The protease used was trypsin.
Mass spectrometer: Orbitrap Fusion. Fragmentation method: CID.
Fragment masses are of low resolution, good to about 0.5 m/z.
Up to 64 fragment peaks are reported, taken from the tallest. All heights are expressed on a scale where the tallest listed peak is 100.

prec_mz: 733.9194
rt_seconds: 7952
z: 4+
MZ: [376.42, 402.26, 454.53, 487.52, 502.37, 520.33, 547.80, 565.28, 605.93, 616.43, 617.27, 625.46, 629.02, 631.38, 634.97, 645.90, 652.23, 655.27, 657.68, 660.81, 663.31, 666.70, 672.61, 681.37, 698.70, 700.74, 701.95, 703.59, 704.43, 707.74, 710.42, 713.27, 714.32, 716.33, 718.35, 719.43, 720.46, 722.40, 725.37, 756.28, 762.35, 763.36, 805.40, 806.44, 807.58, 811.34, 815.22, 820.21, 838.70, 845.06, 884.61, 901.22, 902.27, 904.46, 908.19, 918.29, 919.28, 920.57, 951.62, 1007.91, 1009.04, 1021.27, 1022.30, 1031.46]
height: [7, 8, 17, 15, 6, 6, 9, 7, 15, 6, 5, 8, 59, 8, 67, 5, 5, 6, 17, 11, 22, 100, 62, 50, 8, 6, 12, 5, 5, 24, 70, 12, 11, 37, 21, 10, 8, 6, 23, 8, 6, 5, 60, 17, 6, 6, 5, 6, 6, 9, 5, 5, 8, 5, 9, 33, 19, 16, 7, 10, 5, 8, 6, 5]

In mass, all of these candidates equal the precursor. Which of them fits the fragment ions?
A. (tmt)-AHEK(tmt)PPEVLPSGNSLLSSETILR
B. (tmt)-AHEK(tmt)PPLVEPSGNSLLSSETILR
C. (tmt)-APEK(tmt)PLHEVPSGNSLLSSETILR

C = (tmt)-APEK(tmt)PLHEVPSGNSLLSSETILR. The b and y ions that match come to 19 for A, 19 for B and 22 for C.

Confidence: 0.99
Labelled peaks: y4 at 502.37 | y5 at 631.38 | y6 at 718.35 | y7 at 805.40 | y8 at 918.29 | y9 at 1031.46 | b4 at 884.61 | b6++ at 547.80 | b8++ at 681.37 | b13++ at 908.19 | b13+++ at 605.93 | b14++ at 951.62 | b14+++ at 634.97 | b15++ at 1007.91 | b15+++ at 672.61 | b16+++ at 710.42 | b20+++ at 845.06 | y6 isotope at 719.43 | y7 isotope at 806.44 | y8 isotope at 919.28